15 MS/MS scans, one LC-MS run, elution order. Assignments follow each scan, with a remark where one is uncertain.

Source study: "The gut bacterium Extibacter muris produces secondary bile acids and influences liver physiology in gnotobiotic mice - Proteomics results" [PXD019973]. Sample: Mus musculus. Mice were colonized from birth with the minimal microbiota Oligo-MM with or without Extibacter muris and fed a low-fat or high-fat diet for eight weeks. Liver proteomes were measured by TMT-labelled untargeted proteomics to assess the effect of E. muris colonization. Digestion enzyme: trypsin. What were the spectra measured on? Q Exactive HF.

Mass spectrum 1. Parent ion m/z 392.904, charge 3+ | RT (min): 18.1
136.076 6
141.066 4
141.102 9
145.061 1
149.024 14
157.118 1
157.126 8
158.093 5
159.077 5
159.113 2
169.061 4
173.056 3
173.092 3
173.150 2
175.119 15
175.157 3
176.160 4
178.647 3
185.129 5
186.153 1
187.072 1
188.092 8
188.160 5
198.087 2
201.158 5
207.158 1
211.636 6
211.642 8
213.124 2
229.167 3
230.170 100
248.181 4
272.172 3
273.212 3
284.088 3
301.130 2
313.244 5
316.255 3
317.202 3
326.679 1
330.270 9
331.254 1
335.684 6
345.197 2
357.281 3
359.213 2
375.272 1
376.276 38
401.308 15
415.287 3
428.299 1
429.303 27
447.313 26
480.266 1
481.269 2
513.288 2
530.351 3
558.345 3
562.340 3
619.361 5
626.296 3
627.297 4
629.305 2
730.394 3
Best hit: K(+229.16)AEGDAK(+229.16) - medium
Peak assignments:
ion	m/z
intact tag	230.170
a1	330.270
y1	376.276
a2	401.308
b2	429.303
y2	447.313
a3	530.351
b3	558.345
y3	562.340
y4	619.361
b5	730.394

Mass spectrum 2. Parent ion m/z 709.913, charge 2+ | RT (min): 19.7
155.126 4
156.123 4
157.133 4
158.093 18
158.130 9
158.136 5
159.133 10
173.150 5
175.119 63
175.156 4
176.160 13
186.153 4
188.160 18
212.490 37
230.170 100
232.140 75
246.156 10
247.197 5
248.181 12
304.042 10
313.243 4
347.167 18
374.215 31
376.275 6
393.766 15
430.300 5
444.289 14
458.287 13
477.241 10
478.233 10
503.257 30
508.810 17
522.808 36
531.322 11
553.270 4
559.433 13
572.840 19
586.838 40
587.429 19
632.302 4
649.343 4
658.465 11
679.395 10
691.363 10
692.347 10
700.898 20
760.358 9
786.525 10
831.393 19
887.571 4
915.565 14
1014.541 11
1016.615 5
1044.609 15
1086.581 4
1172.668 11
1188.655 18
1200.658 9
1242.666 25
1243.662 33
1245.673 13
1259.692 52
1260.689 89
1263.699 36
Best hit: (+229.16)-K(+229.16)AQEEQAR picked at isotope +1 - high
Peak assignments:
ion	m/z
y1-NH3	158.093
y1	175.119
intact tag	230.170
y2	246.156
y3	374.215
b4^2+	458.287
y4	503.257
b5^2+	522.808
a1	559.433
b6^2+	586.838
b1	587.429
y5	632.302
b2	658.465
p-NH3^2+	700.898
y6	760.358
b3	786.525
y7	831.393
a4	887.571
b4	915.565
a5	1016.615
b5	1044.609
b6	1172.668

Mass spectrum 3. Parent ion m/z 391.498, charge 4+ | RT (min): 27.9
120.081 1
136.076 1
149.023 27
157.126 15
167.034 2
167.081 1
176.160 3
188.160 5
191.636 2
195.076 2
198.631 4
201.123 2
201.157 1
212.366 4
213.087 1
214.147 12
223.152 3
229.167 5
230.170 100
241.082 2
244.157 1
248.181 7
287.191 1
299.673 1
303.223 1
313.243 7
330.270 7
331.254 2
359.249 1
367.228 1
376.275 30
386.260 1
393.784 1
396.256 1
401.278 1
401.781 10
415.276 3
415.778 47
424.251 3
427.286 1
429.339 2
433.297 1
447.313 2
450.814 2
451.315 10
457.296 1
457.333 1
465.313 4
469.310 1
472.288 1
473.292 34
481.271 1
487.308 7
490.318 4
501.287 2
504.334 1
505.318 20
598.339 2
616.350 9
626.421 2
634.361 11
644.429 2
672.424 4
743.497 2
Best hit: (+229.16)-KDK(+229.16)VEEK(+229.16) - low; or K(+229.16)DK(+229.16)VEEK(+229.16) - low
Peak assignments (first sequence):
ion	m/z
intact tag	230.170
y2-H2O^2+	244.157
a1	330.270
y1-NH3	359.249
y1	376.275
b3^2+	415.778
b4^2+	465.313
b2	473.292
y2-H2O	487.308
y2	505.318
y3-H2O	616.350
y3	634.361

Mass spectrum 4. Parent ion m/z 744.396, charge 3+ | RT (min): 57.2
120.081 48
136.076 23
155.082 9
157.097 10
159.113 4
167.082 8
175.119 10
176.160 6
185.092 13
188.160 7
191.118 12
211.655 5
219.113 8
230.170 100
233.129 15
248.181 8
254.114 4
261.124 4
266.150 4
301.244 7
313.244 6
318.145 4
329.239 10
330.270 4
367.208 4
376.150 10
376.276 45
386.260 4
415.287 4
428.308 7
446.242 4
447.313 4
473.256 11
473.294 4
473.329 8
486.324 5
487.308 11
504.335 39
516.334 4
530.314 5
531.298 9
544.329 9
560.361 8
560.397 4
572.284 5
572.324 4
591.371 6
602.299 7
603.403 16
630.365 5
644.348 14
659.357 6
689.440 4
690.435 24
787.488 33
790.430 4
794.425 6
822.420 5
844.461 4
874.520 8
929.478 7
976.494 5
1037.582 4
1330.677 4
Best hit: FAGPYDK(+229.16)GEYSPSVQK(+229.16) - high
Peak assignments:
ion	m/z
immonium F	120.081
immonium Y	136.076
a2	191.118
b2	219.113
intact tag	230.170
internal-GPY	318.145
internal-PYD	376.150
y1	376.276
y2-H2O	486.324
y2-NH3	487.308
y2	504.335
internal-DK(+229.16)G	530.314
internal-K(+229.16)GE	544.329
y3	603.403
internal-DK(+229.16)GE	659.357
y4	690.435
y5	787.488
internal-PYDK(+229.16)G	790.430
y6	874.520
y7	1037.582

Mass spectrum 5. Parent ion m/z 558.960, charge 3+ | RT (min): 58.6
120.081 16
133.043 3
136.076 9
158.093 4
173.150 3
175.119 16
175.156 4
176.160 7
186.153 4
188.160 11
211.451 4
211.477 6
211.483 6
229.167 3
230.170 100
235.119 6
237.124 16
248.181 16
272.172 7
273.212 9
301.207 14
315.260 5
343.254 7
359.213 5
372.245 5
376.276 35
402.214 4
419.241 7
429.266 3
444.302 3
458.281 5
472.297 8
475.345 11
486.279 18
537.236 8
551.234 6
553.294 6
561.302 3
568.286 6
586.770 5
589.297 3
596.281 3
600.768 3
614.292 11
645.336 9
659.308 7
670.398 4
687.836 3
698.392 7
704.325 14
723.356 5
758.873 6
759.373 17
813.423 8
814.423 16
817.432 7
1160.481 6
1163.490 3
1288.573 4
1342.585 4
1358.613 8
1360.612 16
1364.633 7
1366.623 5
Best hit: no reliable match

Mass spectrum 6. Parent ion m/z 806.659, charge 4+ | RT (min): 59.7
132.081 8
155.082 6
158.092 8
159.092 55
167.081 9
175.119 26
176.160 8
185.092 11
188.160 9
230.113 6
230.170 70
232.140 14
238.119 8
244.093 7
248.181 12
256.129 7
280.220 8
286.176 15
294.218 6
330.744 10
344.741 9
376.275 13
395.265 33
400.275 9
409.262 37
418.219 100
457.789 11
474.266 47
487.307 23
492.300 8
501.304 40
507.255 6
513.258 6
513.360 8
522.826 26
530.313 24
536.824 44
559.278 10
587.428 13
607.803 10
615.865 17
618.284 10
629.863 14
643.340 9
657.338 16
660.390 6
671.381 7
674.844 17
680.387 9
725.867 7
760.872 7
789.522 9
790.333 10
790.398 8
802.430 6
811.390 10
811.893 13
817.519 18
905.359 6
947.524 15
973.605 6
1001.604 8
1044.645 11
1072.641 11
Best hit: (+229.16)-K(+229.16)TEPSAWTQDTGDTNAN(+0.98)GK(+229.16)DWGR - high
Peak assignments:
ion	m/z
y1-NH3	158.092
immonium W	159.092
internal-PS-H2O	167.081
y1	175.119
internal-PS	185.092
internal-TQ	230.113
intact tag	230.170
y2	232.140
internal-PSA-H2O	238.119
internal-QD	244.093
internal-PSA	256.129
b1^2+	294.218
b2^2+	344.741
b3^2+	409.262
y3	418.219
b4^2+	457.789
y6^2+	474.266
b5-H2O^2+	492.300
b5^2+	501.304
internal-N(+0.98)GK(+229.16)	530.313
b6^2+	536.824
b1	587.428
b7^2+	629.863
b8-H2O^2+	671.381
y10^2+	674.844
b8^2+	680.387
y12^2+	760.872
a3	789.522
y13^2+	811.390
y13^2+ isotope	811.893
b3	817.519
y6	947.524
a5	973.605
b5	1001.604
a6	1044.645
b6	1072.641

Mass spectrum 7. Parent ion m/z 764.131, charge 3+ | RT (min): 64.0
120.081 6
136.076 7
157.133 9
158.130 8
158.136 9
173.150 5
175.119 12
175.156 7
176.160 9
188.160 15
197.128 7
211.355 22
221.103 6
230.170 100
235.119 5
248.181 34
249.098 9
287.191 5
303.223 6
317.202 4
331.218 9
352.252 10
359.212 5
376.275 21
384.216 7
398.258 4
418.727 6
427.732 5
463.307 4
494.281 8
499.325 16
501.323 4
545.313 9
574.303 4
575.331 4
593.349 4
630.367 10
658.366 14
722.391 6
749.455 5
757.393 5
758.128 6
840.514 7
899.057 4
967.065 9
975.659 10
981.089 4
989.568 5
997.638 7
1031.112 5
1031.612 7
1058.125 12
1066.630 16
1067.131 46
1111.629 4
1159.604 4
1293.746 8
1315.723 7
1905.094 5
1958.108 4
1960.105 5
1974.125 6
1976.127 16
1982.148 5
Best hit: (+229.16)-TYVEK(+229.16)VDELK(+229.16)K(+229.16), carrying a sodium ion in place of a proton (+21.982 Da) at an undetermined site - fairly high
Peak assignments:
ion	m/z
immonium Y	136.076
intact tag	230.170
a1	303.223
b1	331.218
y1	376.275
b2	494.281
b3	593.349
b7^2+	658.366
b4	722.391
p-H2O^3+	758.128
y8-H2O^2+	840.514
y9^2+	899.057
y4	975.659
b7	1315.723

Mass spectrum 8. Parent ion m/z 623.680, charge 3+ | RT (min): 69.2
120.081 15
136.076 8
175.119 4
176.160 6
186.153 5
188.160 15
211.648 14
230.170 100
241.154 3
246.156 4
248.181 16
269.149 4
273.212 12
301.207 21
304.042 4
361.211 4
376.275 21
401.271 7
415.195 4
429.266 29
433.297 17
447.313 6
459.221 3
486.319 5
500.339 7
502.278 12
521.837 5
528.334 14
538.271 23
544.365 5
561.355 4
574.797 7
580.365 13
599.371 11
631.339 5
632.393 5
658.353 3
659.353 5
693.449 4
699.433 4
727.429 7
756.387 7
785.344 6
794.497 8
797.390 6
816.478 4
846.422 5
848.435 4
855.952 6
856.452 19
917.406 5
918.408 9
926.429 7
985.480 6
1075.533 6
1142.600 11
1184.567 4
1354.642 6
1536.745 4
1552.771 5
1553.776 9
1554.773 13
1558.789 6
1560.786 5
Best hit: (+229.16)-AQVAQPGGDTIFGK(+229.16) plus a sodium ion in place of a proton (+21.982 Da), site not determined - fairly high
Peak assignments:
ion	m/z
immonium F	120.081
intact tag	230.170
a1	273.212
b1	301.207
y1	376.275
a2	401.271
b2	429.266
y2	433.297
a3	500.339
b3	528.334
y3	580.365
b4	599.371
y4	693.449
a5	699.433
b5	727.429
y5	794.497
b9	1075.533
y9	1142.600

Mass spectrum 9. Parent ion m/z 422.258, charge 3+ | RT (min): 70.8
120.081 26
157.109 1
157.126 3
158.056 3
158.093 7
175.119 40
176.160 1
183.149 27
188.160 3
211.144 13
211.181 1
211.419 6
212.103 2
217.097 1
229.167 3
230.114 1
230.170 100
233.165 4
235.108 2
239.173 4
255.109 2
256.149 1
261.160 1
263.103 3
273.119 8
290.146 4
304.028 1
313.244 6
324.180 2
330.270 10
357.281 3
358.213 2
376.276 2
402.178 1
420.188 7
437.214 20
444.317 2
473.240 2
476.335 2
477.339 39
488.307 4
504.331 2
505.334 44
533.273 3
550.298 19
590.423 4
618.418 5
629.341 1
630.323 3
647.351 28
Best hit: K(+229.16)FLPLFDR - medium; or (+229.16)-KFLPLFDR - very low
Peak assignments (first sequence):
ion	m/z
immonium F	120.081
y1-H2O	157.109
y1-NH3	158.093
y1	175.119
internal-LP-CO	183.149
internal-LP	211.144
intact tag	230.170
internal-FL-CO	233.165
internal-FD-CO	235.108
internal-FL	261.160
internal-FD	263.103
y2-NH3	273.119
y2	290.146
y5^2+	324.180
a1	330.270
internal-FLP	358.213
y3-NH3	420.188
y3	437.214
internal-PLFD	473.240
a2	477.339
b2	505.334
y4-NH3	533.273
y4	550.298
a3	590.423
b3	618.418
y5-H2O	629.341
y5-NH3	630.323
y5	647.351

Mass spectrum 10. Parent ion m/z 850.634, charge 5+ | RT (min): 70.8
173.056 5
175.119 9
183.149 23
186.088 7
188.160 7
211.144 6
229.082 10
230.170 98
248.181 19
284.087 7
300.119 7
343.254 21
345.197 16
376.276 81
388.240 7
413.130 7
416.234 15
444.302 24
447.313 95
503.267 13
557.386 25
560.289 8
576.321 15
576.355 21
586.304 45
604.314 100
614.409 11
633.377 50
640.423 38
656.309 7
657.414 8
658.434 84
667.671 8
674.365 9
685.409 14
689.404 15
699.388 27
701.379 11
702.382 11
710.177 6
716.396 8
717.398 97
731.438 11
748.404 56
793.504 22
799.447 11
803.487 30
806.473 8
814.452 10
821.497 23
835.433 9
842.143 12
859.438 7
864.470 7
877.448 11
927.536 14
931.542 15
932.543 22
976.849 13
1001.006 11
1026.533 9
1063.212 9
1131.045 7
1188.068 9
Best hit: (+229.16)-DASTIPIPETK(+229.16)PEDVK(+229.16)DEC(+57.02)NMENAEN(+0.98)GEAK(+229.16) - high
Peak assignments:
ion	m/z
internal-N(+0.98)G	173.056
internal-IP-CO	183.149
internal-NA	186.088
internal-IP	211.144
intact tag	230.170
b1	345.197
y1	376.276
a2	388.240
b2	416.234
y2	447.313
b3	503.267
a4	576.321
y3	576.355
b4-H2O	586.304
b4	604.314
y4	633.377
internal-PETK(+229.16)	685.409
a5	689.404
b5-H2O	699.388
b5	717.398
y5	748.404
b11^2+	806.473
b6	814.452
b17^3+	842.143
y6-H2O	859.438
y6	877.448
b7	927.536
b22^3+	1063.212

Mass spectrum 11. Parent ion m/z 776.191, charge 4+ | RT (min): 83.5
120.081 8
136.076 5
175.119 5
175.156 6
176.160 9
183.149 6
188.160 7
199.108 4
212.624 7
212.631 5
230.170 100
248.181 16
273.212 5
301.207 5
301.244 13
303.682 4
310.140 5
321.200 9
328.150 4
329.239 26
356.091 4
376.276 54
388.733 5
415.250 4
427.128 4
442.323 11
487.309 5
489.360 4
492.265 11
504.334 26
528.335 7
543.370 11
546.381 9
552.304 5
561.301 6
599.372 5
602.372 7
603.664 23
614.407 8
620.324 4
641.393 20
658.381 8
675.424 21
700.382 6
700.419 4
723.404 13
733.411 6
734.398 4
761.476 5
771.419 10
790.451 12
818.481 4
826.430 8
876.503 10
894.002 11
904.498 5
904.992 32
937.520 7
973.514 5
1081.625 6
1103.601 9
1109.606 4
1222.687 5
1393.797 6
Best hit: unidentified

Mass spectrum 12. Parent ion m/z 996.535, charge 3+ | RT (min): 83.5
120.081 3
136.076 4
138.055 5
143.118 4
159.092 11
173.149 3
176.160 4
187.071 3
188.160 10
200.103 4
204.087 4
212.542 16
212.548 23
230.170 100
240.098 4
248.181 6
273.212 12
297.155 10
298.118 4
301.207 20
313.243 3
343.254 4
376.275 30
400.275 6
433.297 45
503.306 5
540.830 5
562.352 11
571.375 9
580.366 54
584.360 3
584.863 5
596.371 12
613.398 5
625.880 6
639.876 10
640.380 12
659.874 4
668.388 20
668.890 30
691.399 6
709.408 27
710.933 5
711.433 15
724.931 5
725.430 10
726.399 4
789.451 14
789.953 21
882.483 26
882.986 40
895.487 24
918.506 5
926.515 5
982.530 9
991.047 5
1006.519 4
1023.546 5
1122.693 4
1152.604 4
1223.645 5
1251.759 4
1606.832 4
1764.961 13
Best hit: (+229.16)-AVGRPAQLGAQGLEADAQ(+0.98)QWEFGK(+229.16) picked at isotope +1 - fairly high
Peak assignments:
ion	m/z
immonium F	120.081
immonium W	159.092
internal-AD	187.071
internal-AQ	200.103
intact tag	230.170
a1	273.212
internal-PAQ	297.155
b1	301.207
y1	376.275
b2	400.275
y2	433.297
b8-NH3^2+	503.306
y3-H2O	562.352
y3	580.366
b4-NH3	596.371
b4	613.398
b11^2+	639.876
b11^2+ isotope	640.380
b12-NH3^2+	659.874
b12^2+	668.388
b12^2+ isotope	668.890
y4-H2O	691.399
y4	709.408
b13^2+	724.931
b13^2+ isotope	725.430
b14^2+	789.451
b14^2+ isotope	789.953
b16^2+	882.483
b16^2+ isotope	882.986
y5	895.487
b18^2+	982.530
y6-NH3	1006.519
y6	1023.546

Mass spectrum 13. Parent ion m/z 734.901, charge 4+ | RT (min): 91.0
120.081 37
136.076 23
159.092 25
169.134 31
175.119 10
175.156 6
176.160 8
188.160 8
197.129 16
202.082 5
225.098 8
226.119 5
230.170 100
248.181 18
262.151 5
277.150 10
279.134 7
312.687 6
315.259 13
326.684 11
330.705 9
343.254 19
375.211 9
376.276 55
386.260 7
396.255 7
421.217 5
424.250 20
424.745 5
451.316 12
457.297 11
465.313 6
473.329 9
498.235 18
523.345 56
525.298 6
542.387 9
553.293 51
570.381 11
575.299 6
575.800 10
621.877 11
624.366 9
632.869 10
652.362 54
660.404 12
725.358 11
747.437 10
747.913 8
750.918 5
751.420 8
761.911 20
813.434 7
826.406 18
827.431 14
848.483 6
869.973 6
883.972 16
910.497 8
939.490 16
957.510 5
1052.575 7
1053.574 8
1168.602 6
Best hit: (+229.16)-LK(+229.16)TQPTDEEMLFIYSHFK(+229.16) + a sodium ion in place of a proton (+21.982 Da) (site open) - fairly high
Peak assignments:
ion	m/z
immonium F	120.081
immonium Y	136.076
intact tag	230.170
a1	315.259
y3^2+	330.705
b1	343.254
y1	376.276
b4^2+	465.313
y2	523.345
b7^2+	621.877
y3	660.404
y4	747.437
b9^2+	761.911
b10^2+	827.431
b11^2+	883.972
y5	910.497
b12^2+	957.510

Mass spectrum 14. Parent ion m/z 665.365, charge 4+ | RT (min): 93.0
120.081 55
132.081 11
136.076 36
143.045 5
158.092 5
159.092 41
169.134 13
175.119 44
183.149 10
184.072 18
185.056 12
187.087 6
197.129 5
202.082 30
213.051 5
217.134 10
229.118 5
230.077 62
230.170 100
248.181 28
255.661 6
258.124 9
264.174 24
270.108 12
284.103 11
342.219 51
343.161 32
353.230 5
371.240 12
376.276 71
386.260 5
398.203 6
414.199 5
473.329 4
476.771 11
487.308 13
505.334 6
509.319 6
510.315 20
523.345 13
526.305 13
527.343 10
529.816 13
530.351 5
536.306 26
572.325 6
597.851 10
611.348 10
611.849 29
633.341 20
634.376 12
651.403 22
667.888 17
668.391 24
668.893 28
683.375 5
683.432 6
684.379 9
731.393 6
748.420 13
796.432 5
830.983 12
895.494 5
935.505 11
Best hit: NDIAWNFEK(+229.16)FLVGPDGVPVRR - fairly high
Peak assignments:
ion	m/z
immonium F	120.081
y1-NH3	158.092
immonium W	159.092
y1	175.119
a2	202.082
b2-NH3	213.051
b2	230.077
intact tag	230.170
y4-NH3^2+	255.661
y4^2+	264.174
internal-GPD	270.108
y6^2+	342.219
b3	343.161
internal-PVR	353.230
b4	414.199
y9^2+	476.771
y4-NH3	510.315
y10^2+	526.305
y4	527.343
internal-FEK(+229.16)	634.376
y6	683.432
internal-NFEK(+229.16)	748.420
y9-NH3	935.505

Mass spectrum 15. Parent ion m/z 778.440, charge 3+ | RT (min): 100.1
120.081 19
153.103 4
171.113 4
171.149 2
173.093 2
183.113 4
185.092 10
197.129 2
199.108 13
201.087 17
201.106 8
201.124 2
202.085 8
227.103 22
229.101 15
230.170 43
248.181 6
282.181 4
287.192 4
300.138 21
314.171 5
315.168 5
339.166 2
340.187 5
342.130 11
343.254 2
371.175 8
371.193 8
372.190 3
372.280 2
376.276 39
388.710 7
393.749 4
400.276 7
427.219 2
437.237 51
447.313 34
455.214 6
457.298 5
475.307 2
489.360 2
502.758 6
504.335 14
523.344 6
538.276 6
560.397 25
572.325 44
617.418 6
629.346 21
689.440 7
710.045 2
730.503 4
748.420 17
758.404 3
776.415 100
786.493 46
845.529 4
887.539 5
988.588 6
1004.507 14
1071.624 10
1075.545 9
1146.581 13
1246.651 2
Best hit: (+229.16)-GIGN(+0.98)GFPMAAVVTTPEIAK(+229.16) picked at isotope +1 - fairly high
Peak assignments:
ion	m/z
immonium F	120.081
internal-IG	171.113
internal-VT-H2O	183.113
internal-TP	199.108
internal-PM-CO	201.106
internal-VT	201.124
internal-PE	227.103
internal-PM	229.101
intact tag	230.170
b1	287.192
internal-PMA	300.138
internal-EIA	314.171
internal-PEI	340.187
internal-PMAA	371.175
a2	372.280
y1	376.276
y5^2+	393.749
b2	400.276
y2	447.313
b3	457.298
y3	560.397
b4	572.325
b5	629.346
y4	689.440
a6	748.420
b6-H2O	758.404
b6	776.415
y5	786.493
y6	887.539
y7	988.588
b8	1004.507
b9	1075.545
b10	1146.581